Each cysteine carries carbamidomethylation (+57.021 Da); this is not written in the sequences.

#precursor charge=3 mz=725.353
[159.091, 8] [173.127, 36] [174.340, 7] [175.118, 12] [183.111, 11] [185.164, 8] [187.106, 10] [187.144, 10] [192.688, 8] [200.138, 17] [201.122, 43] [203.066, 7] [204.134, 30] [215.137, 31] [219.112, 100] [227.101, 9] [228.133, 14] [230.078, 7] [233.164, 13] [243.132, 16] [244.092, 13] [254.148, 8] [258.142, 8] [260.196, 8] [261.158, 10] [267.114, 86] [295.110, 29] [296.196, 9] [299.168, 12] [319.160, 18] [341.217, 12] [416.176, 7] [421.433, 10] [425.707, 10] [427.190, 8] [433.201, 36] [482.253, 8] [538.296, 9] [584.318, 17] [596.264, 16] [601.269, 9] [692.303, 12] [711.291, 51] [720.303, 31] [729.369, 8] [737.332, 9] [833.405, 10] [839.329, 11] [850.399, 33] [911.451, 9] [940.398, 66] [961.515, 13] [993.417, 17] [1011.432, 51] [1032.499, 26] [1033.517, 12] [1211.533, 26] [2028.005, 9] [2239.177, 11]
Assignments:
173.127 → internal-SL-28
183.111 → internal-SL-18
187.106 → y2-17
200.138 → internal-NI-28
201.122 → internal-SL
204.134 → y2
228.133 → internal-NI
230.078 → internal-ND
244.092 → internal-QD
258.142 → internal-GSL
267.114 → a2
295.110 → b2
299.168 → internal-LAN
319.160 → y3
341.217 → internal-NIL
416.176 → y4-17
433.201 → y4
596.264 → y5
711.291 → y6
720.303 → b7-17
737.332 → b7
850.399 → b8
940.398 → y8
993.417 → y9-18
1011.432 → y9
1211.533 → y11
Likeliest peptide: YMGSLANILSIATQDYNDGK (near certain, 99%)
Matched intensity: 60%
Cleavages seen: 11 of 19
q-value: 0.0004
Source protein: Metallo-beta-lactamase domain-containing protein (TRIADDRAFT_37642, B3RTI2)
Residues: 453-472
Residues the ladder does not order: Y1-M2, G3-N7, S10-I11, T13-Q14, G19-K20

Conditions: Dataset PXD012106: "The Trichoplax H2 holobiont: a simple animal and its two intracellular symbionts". Sample: Trichoplax sp. H2. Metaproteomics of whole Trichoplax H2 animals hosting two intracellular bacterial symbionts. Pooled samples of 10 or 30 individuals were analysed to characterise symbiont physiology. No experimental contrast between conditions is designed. Conditions of this sample: material: whole animals. The enzyme used for digestion was trypsin. Measured on Q Exactive (HCD).